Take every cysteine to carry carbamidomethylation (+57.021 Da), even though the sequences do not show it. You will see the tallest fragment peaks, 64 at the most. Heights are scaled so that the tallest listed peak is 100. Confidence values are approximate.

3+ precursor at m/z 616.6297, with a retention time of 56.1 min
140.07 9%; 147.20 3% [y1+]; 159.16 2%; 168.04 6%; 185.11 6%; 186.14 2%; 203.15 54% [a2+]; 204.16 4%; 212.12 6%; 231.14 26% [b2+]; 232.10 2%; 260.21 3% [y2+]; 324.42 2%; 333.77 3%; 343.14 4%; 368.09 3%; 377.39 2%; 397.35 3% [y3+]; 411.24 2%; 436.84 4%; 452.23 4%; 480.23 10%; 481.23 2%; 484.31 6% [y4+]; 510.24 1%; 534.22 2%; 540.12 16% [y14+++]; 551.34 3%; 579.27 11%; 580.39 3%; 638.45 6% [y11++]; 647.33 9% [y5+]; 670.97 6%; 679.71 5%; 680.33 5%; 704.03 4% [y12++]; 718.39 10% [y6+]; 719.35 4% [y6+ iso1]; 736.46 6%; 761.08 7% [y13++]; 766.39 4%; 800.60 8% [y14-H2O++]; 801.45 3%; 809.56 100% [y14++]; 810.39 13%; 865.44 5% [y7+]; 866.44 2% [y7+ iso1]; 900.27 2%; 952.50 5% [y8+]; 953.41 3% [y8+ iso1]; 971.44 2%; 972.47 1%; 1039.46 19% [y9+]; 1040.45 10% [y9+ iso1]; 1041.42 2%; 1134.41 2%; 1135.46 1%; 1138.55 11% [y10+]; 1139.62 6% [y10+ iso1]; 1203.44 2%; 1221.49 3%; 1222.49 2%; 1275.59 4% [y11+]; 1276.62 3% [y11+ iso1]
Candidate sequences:
1. TEPNMHVSSFAYSHIK: very high
Precursor mass error: +0.0 ppm; Intensity explained: 68%; Bond coverage: 14 of 15; Precursor neutral mass: 1846.867 Da; Residues whose order the peaks leave open: T1-E2

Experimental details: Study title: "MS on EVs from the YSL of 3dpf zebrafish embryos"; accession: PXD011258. The biological material was derived from Danio rerio. Conditions of this sample: material: extracellular vesicles. Cleavage enzyme: trypsin. Fragmentation was carried out by HCD, with LTQ Orbitrap as the instrument. Fragment tolerance: 0.5 m/z.